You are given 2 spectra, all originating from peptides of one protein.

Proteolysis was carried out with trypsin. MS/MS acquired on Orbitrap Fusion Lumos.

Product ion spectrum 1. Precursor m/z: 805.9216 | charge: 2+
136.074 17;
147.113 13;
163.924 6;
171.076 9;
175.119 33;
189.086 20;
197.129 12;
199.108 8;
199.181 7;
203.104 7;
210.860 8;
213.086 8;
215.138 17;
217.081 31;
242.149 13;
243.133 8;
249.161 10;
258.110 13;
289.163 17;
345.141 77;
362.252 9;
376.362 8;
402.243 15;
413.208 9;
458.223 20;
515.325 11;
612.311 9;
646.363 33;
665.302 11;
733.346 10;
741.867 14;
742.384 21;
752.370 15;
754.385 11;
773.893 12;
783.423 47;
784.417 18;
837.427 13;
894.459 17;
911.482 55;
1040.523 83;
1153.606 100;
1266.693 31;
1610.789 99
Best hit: SEQLLEQHMLLNR, probability 99%
Peak assignments: 175.119 y1 | 189.086 a2 | 215.138 int. LE-CO | 217.081 b2 | 242.149 int. QL | 243.133 int. LE | 289.163 y2 | 345.141 b3 | 402.243 y3 | 458.223 b4 | 515.325 y4 | 646.363 y5 | 783.423 y6 | 894.459 y7-NH3 | 911.482 y7 | 1040.523 y8 | 1153.606 y9 | 1266.693 y10

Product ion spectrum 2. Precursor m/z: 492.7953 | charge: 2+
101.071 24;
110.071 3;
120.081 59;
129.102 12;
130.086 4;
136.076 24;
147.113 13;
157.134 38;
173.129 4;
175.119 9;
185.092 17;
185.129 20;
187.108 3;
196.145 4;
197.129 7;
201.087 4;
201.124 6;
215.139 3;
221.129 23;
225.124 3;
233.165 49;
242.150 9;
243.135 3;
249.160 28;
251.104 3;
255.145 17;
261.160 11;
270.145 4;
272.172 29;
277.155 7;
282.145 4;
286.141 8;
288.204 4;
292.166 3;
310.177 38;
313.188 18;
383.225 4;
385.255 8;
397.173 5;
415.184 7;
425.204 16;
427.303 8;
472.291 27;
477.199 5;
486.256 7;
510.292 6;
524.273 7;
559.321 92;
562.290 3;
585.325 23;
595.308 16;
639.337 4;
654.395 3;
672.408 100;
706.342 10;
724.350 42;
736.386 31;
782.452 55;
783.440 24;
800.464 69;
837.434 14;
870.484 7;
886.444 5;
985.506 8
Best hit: ALQLSSIPR, probability 99%
Peak assignments: 101.071 Q immonium | 157.134 a2 | 173.129 int. LS-CO | 175.119 y1 | 185.129 b2 | 201.124 int. LS | 242.150 int. LQ | 255.145 y2-NH3 | 272.172 y2 | 313.188 b3 | 385.255 y3 | 472.291 y4 | 559.321 y5 | 654.395 y6-H2O | 672.408 y6 | 782.452 y7-H2O | 783.440 y7-NH3 | 800.464 y7
Likely co-fragmented peptide: FLEAVDYK (2+, m/z 492.76): 147.113 y1 | 261.160 b2 | 310.177 y2 | 425.204 y3 | 524.273 y4 | 595.308 y5 | 724.350 y6 | 837.434 y7

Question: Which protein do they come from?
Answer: Cilia- and flagella-associated protein 91 (g.29663, A0A1B6FAT7, Cuerna arida).

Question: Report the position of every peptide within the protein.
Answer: SEQLLEQHMLLNR (121-133), ALQLSSIPR (707-715).

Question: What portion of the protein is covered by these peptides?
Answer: In residues: 22 of 848, or 3%.